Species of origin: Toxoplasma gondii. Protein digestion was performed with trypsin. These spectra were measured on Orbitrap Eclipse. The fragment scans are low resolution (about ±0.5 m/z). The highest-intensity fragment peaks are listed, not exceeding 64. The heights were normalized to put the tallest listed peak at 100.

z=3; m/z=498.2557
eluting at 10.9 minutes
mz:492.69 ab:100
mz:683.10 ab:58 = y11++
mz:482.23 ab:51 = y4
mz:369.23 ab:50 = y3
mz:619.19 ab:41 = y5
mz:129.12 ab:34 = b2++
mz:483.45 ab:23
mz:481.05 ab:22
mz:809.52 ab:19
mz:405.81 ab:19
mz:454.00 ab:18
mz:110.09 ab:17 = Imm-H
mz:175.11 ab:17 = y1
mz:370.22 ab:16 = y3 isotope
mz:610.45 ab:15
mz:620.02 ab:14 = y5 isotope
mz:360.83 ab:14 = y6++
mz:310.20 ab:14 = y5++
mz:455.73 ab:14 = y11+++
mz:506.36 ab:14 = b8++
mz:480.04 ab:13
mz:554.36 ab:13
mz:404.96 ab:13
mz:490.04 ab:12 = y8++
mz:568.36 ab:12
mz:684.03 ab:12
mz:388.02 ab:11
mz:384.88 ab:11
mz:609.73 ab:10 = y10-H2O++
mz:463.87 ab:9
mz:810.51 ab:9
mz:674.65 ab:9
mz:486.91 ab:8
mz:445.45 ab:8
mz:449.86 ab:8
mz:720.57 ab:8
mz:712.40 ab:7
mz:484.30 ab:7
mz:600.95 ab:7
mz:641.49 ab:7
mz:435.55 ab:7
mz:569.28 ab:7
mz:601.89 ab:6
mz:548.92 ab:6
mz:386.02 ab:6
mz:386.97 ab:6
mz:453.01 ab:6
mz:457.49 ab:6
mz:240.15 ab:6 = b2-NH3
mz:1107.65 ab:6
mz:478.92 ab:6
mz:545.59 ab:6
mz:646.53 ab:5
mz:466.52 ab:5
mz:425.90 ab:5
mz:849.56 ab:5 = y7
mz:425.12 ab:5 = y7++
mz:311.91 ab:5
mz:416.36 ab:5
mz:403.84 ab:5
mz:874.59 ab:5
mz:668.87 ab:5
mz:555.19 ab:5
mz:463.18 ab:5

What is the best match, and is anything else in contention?
KKEEEETHIGHR (very strong)

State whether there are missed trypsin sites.
Number missed: 2, directly after K1 and K2.